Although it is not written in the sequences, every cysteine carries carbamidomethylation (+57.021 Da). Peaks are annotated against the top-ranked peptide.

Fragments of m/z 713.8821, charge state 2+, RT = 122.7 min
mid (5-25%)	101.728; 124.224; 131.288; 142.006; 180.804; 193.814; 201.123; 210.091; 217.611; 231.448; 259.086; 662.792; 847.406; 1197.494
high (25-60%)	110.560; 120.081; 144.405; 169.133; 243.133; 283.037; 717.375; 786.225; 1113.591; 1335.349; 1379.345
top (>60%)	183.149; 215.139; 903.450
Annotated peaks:
717.38,y6
903.45,y7
1113.59,y9
243.13,b2
215.14,a2
Candidate: ELAPIWEQLAEK 90%
Formula: C66H103N15O20
Precursor error: -0.5 ppm
Explained intensity: 31%
Backbone bonds with an ion: 4 of 11
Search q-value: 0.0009
Protein match: Protein disulfide-isomerase (LOC115582785, A0A671XCS0)
Stretches of unproven order: E1-L2, P4-I5, E7-K12

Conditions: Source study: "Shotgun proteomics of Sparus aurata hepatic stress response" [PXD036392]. Species of origin: Sparus aurata. The digestion used trypsin. The mass spectrometer was Q Exactive.